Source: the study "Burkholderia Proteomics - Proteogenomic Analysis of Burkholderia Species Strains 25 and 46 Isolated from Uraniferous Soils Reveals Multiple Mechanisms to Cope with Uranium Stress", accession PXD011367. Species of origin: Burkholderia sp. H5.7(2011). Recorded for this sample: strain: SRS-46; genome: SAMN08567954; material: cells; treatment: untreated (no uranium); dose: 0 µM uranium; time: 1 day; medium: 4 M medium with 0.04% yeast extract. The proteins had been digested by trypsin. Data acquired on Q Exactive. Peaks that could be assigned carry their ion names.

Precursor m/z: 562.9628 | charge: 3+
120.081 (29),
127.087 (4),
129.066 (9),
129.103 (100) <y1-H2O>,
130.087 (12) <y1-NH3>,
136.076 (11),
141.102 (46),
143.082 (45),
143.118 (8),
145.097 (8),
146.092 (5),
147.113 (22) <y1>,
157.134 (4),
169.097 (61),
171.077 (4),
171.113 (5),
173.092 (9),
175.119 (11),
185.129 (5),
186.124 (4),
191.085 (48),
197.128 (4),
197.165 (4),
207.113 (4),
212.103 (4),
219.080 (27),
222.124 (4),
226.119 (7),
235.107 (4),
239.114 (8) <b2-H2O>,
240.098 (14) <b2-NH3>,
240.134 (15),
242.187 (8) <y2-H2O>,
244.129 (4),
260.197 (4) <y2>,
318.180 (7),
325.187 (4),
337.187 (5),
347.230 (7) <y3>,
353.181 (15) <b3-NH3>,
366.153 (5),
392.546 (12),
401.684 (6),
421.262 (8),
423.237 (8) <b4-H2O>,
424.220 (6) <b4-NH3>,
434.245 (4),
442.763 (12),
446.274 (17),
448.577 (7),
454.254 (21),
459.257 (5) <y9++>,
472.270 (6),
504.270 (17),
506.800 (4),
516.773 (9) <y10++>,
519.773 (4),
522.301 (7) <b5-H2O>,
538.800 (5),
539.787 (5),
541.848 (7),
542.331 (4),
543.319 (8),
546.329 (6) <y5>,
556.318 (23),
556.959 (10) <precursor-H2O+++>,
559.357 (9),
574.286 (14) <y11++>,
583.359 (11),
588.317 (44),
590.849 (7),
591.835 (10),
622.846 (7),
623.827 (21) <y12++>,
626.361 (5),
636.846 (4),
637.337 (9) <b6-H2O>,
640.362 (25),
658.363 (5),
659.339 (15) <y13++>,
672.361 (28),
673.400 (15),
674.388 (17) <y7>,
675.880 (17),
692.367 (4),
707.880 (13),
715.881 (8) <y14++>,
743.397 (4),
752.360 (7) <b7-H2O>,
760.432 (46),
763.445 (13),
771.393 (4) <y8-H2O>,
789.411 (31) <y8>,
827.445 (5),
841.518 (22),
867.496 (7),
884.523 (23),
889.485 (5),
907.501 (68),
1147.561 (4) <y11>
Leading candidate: QQLAVDDKDGAAQSLK 99%
Mods: none | Theoretical neutral mass: 1685.8584 Da | Error: +4.8 ppm | Matched intensity: 27% | Bonds covered: 12 of 15 | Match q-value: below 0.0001 | Measured neutral mass: 1685.867 Da | Order taken from the database: G10-A11, A12-Q13